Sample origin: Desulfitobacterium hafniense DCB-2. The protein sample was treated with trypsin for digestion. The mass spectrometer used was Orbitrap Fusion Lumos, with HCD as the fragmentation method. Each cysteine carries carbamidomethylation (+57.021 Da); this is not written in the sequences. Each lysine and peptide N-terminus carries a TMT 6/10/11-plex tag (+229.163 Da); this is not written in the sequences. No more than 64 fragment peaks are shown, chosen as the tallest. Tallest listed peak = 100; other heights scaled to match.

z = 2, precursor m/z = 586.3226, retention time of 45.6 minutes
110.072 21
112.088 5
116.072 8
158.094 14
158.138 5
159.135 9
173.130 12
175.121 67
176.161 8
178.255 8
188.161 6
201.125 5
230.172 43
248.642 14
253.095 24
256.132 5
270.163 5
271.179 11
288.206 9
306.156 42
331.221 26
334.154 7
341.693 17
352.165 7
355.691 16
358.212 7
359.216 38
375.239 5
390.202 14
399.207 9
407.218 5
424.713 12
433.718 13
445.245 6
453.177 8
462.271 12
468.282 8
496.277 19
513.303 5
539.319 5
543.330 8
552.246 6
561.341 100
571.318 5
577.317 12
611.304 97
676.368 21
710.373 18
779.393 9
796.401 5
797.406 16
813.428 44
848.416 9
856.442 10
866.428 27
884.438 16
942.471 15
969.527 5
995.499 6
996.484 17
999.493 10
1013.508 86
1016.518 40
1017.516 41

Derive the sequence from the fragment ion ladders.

Precursor at m/z 586.3226 and 2+, hence neutral mass 1170.631 Da.

Take water plus a proton (19.018) as the start and read the y series from the C-terminus:
y1 175.121: +156.103 = R
y2 288.206: +113.085 = L/I
y3 375.239: +87.033 = S
y4 462.271: +87.032 = S
y5 561.341: +99.070 = V
y6 676.368: +115.027 = D
y7 813.428: +137.060 = H
The whole peptide (MH+) lies 358.21 above the last y ion, matching E with the terminal +229.16

For the b series, read from the N-terminus and start from a proton (1.007):
b1 359.216: +358.209 = E with the terminal +229.16
b2 496.277: +137.061 = H
b3 611.304: +115.027 = D
b4 710.373: +99.069 = V
b5 797.406: +87.033 = S
b6 884.438: +87.032 = S
Last b -> MH+ - H2O (whole peptide): 269.19 = possibly L/I + R

Peptide match EHDVSSIR; calc. mass 1170.620 Da. Note that the steps do not separate L from I.

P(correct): 99%
Labelled peaks: 110.072 -> imm. H; 112.088 -> imm. R-NH3; 158.094 -> y1-NH3; 173.130 -> int(SI-CO); 175.121 -> y1; 201.125 -> int(SI); 230.172 -> tag ion; 253.095 -> int(HD); 271.179 -> y2-NH3; 288.206 -> y2; 331.221 -> a1; 352.165 -> int(HDV); 355.691 -> b4++; 358.212 -> y3-NH3; 359.216 -> b1; 375.239 -> y3; 390.202 -> b5-H2O++; 399.207 -> b5++; 407.218 -> y7++; 433.718 -> b6-H2O++; 445.245 -> y4-NH3; 462.271 -> y4; 468.282 -> a2; 496.277 -> b2; 543.330 -> y5-H2O; 561.341 -> y5; 577.317 -> parent-H2O++; 611.304 -> b3; 676.368 -> y6; 710.373 -> b4; 779.393 -> b5-H2O; 796.401 -> y7-NH3; 797.406 -> b5; 813.428 -> y7; 856.442 -> a6; 866.428 -> b6-H2O; 884.438 -> b6